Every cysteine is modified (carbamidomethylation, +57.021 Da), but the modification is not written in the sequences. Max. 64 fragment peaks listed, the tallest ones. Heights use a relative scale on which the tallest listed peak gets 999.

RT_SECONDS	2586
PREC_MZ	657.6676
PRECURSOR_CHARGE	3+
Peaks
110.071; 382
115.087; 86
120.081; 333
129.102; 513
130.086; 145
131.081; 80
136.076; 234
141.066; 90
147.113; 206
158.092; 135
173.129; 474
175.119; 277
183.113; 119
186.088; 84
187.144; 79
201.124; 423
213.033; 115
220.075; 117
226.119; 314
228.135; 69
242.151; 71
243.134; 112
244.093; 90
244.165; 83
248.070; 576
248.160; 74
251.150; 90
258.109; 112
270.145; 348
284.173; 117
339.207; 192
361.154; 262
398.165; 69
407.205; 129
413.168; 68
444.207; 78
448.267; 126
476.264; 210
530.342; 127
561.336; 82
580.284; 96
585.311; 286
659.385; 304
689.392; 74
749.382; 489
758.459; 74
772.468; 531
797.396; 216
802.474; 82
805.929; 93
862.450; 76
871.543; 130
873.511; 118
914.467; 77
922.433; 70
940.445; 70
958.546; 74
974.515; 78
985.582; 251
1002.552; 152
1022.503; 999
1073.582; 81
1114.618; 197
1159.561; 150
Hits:
* SCLLPQLHPQPDAGPQGR 0.90
Formula: C84H135N27O26S
Calculated mass: 1969.9792 Da
Precursor error: +0.9 ppm
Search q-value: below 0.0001
Protein match: Geranylgeranyl transferase type-2 subunit alpha (RABGGTA, G1SIN7)
Precursor neutral mass: 1969.981 Da
Residues whose order the peaks leave open: S1-C2, P5-L7, P9-Q10, P11-D12, A13-G17
Identified fragments: [(1022.503, "y10"), (248.070, "b2"), (749.382, "y14²⁺"), (110.071, "imm H"), (226.119, "AGP internal"), (585.311, "y6"), (175.119, "y1"), (361.154, "b3"), (797.396, "y8"), (476.264, "PQLH internal"), (1159.561, "y11"), (158.092, "y1-NH3"), (220.075, "a2"), (580.284, "y11²⁺"), (805.929, "y15²⁺"), (244.093, "DAG internal")]
Probable co-eluting peptide: SLENVLEINKR, charge 2, m/z 657.88; its peaks: b2 201.124, b4 444.207, y4 530.342, y5 659.385, y6 772.468, y8 985.582, y9 1114.618

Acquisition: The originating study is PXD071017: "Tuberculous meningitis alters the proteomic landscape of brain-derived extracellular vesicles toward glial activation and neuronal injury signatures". Species of origin: Oryctolagus cuniculus. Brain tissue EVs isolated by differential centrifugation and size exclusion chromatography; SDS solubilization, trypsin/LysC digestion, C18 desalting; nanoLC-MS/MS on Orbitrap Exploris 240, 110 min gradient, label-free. Protease used: trypsin. Source instrument: Orbitrap Exploris 240.